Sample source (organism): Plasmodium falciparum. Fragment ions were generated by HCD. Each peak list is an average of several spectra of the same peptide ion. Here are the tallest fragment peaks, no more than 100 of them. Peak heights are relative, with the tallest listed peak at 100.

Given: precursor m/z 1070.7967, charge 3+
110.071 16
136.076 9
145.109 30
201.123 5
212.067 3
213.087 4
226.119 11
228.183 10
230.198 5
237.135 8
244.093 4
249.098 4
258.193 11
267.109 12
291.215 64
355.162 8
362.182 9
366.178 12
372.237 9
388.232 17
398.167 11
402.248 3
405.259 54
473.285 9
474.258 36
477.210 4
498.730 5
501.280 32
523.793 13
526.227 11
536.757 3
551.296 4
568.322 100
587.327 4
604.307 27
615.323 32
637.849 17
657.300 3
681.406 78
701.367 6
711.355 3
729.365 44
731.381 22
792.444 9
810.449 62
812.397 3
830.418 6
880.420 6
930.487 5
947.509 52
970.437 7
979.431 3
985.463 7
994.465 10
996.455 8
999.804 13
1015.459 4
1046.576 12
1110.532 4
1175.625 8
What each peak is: 291.215 [y1 +K[+144.1021]] | 405.259 [y2 +N] | 568.322 [y3 +Y] | 681.406 [y4 +I] | 810.449 [y5 +E] | 947.509 [y6 +H] | 474.258 [y6(2+)] | 1046.576 [y7 +V] | 523.793 [y7(2+)] | 1175.625 [y8 +E] | 637.849 [y9(2+) +V] | 258.193 [b1 +[+144.1021]-I] | 372.237 [b2 +N] | 501.280 [b3 +E] | 615.323 [b4 +N] | 729.365 [b5 +N] | 830.418 [b6 +T] | 388.232 [y2-NH3] | 551.296 [y3-NH3] | 792.444 [y5-H2O] | 930.487 [y6-NH3] | 711.355 [b5-H2O] | 812.397 [b6-H2O] | 230.198 [a1] | 473.285 [a3] | 587.327 [a4] | 701.367 [a5] | 237.135 [int VH] | 244.093 [int NE] | 249.098 [int HE-H2O] | 267.109 [int HE] | 366.178 [int EVH] | 110.071 [imm. H] | 136.076 [imm. Y] | 145.109 [intact tag]
First choice: [+144.1021]-INENNTS[+79.9663]DIES[+79.9663]DNGEVEVHEIYNK[+144.1021] (95%)
Mods: an iTRAQ 4-plex tag on the N-terminus, phosphorylation on S7, phosphorylation on S11 and an iTRAQ 4-plex tag on K24; Explained intensity: 80%; Stretches of unproven order: S7-E15